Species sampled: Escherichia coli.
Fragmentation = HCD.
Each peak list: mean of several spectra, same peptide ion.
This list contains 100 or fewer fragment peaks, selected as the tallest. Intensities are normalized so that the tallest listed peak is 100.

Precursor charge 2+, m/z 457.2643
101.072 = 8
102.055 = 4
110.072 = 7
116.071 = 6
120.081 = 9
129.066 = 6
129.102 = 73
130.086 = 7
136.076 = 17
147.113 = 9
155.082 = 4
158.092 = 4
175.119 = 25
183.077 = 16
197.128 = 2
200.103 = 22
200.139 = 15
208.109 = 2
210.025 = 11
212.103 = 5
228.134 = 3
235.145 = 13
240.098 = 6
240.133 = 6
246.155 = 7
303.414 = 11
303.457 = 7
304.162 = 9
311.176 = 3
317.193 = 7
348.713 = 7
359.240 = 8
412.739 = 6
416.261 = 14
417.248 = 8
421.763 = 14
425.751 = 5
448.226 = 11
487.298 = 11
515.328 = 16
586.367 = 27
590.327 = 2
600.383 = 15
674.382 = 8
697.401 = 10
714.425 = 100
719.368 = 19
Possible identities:
1. AQQAVVAAR (very high, 99%)
PTMs: none | Elemental formula: C38H68N14O12 | Theoretical neutral mass: 912.5141 Da | Share of listed intensity explained: 42% | Bond coverage: 7 of 8 | Order taken from the database: A1-Q2
Fragment assignments: 101.072: imm(Q), 158.092: y1-NH3, 175.119: y1, 183.077: b2-NH3, 200.103: b2, 246.155: y2, 317.193: y3, 416.261: y4, 515.328: y5, 586.367: y6, 697.401: y7-NH3, 714.425: y7